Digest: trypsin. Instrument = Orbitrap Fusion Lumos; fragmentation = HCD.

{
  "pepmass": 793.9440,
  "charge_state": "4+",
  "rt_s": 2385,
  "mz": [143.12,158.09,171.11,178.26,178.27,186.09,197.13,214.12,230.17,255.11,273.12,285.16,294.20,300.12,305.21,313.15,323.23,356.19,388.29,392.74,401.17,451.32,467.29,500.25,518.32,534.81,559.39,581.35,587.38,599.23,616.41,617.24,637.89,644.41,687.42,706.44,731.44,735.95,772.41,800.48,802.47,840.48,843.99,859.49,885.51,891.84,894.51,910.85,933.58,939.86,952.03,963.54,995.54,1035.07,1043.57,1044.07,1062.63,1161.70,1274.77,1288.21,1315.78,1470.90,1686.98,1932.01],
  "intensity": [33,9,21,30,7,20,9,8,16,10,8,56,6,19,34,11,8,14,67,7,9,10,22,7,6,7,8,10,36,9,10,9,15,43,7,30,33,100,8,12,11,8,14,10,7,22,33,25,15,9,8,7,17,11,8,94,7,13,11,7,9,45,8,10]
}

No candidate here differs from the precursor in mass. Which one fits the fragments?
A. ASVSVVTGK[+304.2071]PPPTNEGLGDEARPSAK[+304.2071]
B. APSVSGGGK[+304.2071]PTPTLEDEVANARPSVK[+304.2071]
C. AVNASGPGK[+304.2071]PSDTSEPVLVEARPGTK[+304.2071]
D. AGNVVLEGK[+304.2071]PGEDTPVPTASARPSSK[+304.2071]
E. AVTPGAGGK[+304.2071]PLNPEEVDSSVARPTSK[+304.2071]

C

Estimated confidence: 0.99
Labelled peaks:
y11²⁺	735.95
y17²⁺	1044.07
b3	285.16
y11	1470.90
int GPGK[+304.2071]	644.41
int PGK[+304.2071]	587.38
cleaved tag	305.21
a2	143.12
y14²⁺	894.51
y4	706.44
y21³⁺	910.85
y20³⁺	891.84
y6²⁺	467.29
b2	171.11
int NA	186.09
int PSD	300.12
y16²⁺	995.54
y6	933.58
y9²⁺	637.89
b4	356.19
y13²⁺	843.99
y8	1161.70
y12²⁺	800.48
int ASGP	313.15
y9	1274.77
y17-H2O²⁺	1035.07
int NAS-H2O	255.11
y8²⁺	581.35
y19³⁺	859.49
y1	451.32
y22³⁺	939.86
int PSDT	401.17
int PSDTSE	617.24
int PV	197.13
int NA-CO	158.09
int NAS	273.12
y15²⁺	952.03
int VN	214.12
y18³⁺	840.48
y13	1686.98
y14-H2O²⁺	885.51
y10²⁺	687.42
y7	1062.63
y23³⁺	963.54
b9-H2O²⁺	534.81
b6	500.25